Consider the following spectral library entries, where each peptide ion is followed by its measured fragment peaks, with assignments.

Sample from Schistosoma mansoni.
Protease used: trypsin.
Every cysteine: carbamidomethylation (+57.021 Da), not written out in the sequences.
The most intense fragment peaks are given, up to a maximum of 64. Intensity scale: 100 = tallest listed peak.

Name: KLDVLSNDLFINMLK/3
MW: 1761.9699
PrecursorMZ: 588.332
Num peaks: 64
129.102 76 y_1-H2O
130.086 11 y_1-NH3
136.076 8
143.118 9
147.113 16 y_1
171.113 5
175.120 10
177.103 8
197.165 6
201.124 10 internal LS
205.098 4
228.134 22 internal IN
229.118 3 internal LD
230.078 4 internal ND
230.150 5
233.165 17 internal LF-CO
242.186 3 b_2
246.091 11 internal NM
260.197 12 y_2
261.160 14 internal LF
288.342 3
300.084 3
317.109 6 internal SND
328.188 6 internal LDV
357.214 10 b_3
359.174 28 internal INM
373.220 6
375.203 36 internal FIN
391.237 10 y_3
392.220 5
392.264 6
392.292 4
428.287 12 a_4
430.192 7 internal LSND
430.247 4
431.275 3
456.282 23 b_4
472.260 3 internal INML
488.254 4 y_4-NH3
505.280 43 y_4
506.244 11 internal FINM
520.290 15
525.307 4
541.372 12 a_5
568.256 4
569.365 24 b_5
618.364 56 y_5
633.372 25
656.399 4 b_6
761.461 7
765.432 100 y_6
799.720 4
862.514 21
867.457 5 b_8-H2O
868.444 7 b_8-NH3
878.519 15 y_7
885.467 94 b_8
975.594 16
998.546 19 b_9
1254.636 6
1260.774 7
1568.794 7
1568.926 13
1569.166 24
Chance of being right: 99%

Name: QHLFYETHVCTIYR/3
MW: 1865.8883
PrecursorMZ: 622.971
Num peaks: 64
129.102 31
130.086 20
136.076 65 Y immonium
147.113 26
149.023 19
159.091 44
173.128 15
175.119 42 y_1
176.082 13
183.149 19
187.144 17 internal TI-CO
195.075 19
197.128 11 internal TI-H2O
201.123 19
215.139 16 internal TI
220.119 36
221.103 52
233.164 14
239.094 12
248.114 28 b_2-H2O
249.097 95 b_2-NH3
283.144 18
294.123 44
321.155 11 y_2-NH3
333.192 44
338.182 15 y_2
361.197 10 b_3-H2O
362.181 28 b_3-NH3
381.154 13
509.251 12 b_4-NH3
528.255 11
531.242 15
549.267 18
552.316 15 y_4
585.339 12
641.334 11
660.292 11
672.356 13
673.374 13
678.304 22
695.324 13 y_5-NH3
712.344 100 y_5
745.371 17
768.353 15
786.461 11
804.370 10
811.412 83 y_6
813.403 13
836.354 31
850.356 85
856.391 12
883.401 12
900.477 12
948.471 53 y_7
949.457 28
1030.516 20
1036.436 35
1046.492 15
1049.522 38 y_8
1088.464 15
1178.567 24 y_9
1201.548 13
1341.634 26 y_10
1342.618 11
Chance of being right: 99%